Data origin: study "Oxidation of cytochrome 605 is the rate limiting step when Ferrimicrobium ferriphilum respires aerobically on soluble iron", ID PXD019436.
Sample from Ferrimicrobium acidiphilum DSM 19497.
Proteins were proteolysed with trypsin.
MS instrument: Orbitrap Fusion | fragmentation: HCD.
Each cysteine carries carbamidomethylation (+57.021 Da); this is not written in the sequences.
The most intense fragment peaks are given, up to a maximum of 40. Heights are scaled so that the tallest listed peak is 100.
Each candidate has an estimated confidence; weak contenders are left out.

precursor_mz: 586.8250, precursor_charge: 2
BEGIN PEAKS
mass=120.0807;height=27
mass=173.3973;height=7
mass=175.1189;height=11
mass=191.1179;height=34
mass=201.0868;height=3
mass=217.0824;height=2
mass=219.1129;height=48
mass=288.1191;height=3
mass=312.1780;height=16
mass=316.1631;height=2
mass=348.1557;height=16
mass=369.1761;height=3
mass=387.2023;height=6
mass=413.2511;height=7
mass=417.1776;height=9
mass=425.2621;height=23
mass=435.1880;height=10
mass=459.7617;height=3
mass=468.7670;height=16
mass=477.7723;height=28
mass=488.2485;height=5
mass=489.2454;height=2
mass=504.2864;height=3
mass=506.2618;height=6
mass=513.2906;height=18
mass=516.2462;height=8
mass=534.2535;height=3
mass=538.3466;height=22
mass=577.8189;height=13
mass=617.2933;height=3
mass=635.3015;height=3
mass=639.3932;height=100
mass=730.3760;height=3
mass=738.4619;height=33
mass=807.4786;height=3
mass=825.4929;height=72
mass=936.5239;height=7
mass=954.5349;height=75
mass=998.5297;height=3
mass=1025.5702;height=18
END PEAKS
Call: FAESVTIIHR - 0.99
Modified residues: none | Monoisotopic mass: 1171.6350 Da | Mass error: +0.4 ppm | Bonds covered: 9 of 9 | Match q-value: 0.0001 | Source protein: Thioredoxin reductase (trxB, A0A0D8FW26) | Position in protein: 177-186 | Species: Ferrimicrobium acidiphilum
Identified fragments: {"175.1189": "y1", "312.1780": "y2", "425.2621": "y3", "538.3466": "y4", "639.3932": "y5", "738.4619": "y6", "825.4929": "y7", "413.2511": "y7++", "954.5349": "y8", "477.7723": "y8++", "1025.5702": "y9", "513.2906": "y9++", "219.1129": "b2", "348.1557": "b3", "435.1880": "b4", "534.2535": "b5", "635.3015": "b6", "998.5297": "b9", "807.4786": "y7-H2O", "936.5239": "y8-H2O", "468.7670": "y8-H2O++", "504.2864": "y9-H2O++", "417.1776": "b4-H2O", "516.2462": "b5-H2O", "617.2933": "b6-H2O", "730.3760": "b7-H2O", "191.1179": "a2", "506.2618": "a5", "577.8189": "precursor-H2O++", "201.0868": "AE internal", "217.0824": "ES internal", "288.1191": "AES internal", "120.0807": "Imm-F"}